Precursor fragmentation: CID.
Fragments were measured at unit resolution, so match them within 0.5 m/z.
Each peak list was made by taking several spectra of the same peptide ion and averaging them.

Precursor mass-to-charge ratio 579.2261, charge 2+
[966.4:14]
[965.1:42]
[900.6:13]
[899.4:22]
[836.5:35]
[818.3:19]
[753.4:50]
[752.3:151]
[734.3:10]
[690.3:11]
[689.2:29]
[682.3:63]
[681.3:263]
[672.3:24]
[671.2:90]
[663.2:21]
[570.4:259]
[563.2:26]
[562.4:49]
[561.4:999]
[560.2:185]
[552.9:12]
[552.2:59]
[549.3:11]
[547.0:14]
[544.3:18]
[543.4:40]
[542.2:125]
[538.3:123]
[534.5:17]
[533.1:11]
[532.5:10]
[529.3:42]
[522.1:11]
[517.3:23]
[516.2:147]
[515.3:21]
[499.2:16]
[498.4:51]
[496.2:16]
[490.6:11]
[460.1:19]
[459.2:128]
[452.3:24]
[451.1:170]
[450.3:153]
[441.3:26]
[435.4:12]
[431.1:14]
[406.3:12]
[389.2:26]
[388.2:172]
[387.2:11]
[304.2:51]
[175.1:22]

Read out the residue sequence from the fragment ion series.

In neutral form, the 2+ precursor at m/z 579.2261 has a mass of 1156.438 Da.

y series (read from the C-terminus; start 19.018, water plus a proton):
y1 175.1: +156.1 = R
y2 304.2: +129.1 = E
y3 451.1: +146.9 = perhaps F, or M(+15.99)
y5 681.3: +230.2 = maybe D + D, or E + T, or M + V; order not shown
y6 752.3: +71.0 = A
y7 899.4: +147.1 = perhaps F, or M(+15.99)
Delta mass, final y ion to intact peptide (MH+): 258.0 = perhaps E + E

Partial sequence: [gap 258.0][gap 147.1]A[gap 230.2][gap 146.9]ER.

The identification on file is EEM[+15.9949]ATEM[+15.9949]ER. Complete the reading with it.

Gap 258.0 -> EE (258.085)
Gap 147.1 -> M[+15.9949] (147.035)
Gap 230.2 -> TE (230.090)
Gap 146.9 -> M[+15.9949] (147.035)
Total: 1156.438 Da calculated, 1156.438 Da from the precursor.

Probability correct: 99%
What each peak is: 175.1 [y1], 304.2 [y2], 451.1 [y3], 681.3 [y5], 752.3 [y6], 899.4 [y7], 450.3 [y7++], 663.2 [y5-H2O], 388.2 [b3-H2O], 459.2 [b4-H2O], 560.2 [b5-H2O], 689.2 [b6-H2O], 570.4 [precursor-H2O++], 389.2 [b3-H2O isotope], 452.3 [y3 isotope], 460.1 [b4-H2O isotope], 682.3 [y5 isotope], 690.3 [b6-H2O isotope], 753.4 [y6 isotope], 900.6 [y7 isotope]